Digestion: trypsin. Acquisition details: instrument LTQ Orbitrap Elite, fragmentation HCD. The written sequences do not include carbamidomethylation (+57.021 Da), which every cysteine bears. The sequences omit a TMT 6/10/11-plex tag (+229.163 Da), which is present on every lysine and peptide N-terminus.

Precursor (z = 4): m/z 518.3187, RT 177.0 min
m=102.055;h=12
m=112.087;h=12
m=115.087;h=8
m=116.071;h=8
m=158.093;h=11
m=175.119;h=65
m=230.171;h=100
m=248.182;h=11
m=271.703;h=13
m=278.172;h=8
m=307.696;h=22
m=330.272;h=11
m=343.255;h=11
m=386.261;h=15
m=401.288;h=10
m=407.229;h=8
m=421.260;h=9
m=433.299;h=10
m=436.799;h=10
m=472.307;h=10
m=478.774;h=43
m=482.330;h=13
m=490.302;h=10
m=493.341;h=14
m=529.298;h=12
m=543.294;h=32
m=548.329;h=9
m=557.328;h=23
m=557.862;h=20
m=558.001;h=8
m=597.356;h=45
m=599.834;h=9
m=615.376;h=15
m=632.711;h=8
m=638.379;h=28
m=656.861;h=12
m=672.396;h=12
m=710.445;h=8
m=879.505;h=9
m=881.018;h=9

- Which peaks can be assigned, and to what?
  175.119 = y1; 401.288 = y3; 436.799 = y5²⁺; 493.341 = y6²⁺; 557.862 = y7²⁺; 615.376 = y8²⁺; 672.396 = y9²⁺; 343.255 = b1; 307.696 = b3²⁺; 421.260 = b5²⁺; 478.774 = b6²⁺; 543.294 = b7²⁺; 599.834 = b8²⁺; 656.861 = b9²⁺; 557.328 = b10³⁺; 632.711 = b12³⁺; 158.093 = y1-NH3; 482.330 = b2-NH3; 597.356 = b3-NH3; 710.445 = b4-NH3; 472.307 = NK internal; 102.055 = E immonium; 112.087 = R-NH3 immonium; 230.171 = whole tag

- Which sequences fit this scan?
  IRDLNDEINKLLR, 99%

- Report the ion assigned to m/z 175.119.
  The signal at m/z 175.119 corresponds to y1, namely the last residue (R), charge 1+.

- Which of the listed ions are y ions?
  y1, y3, y5, y6, y7, y8 and y9.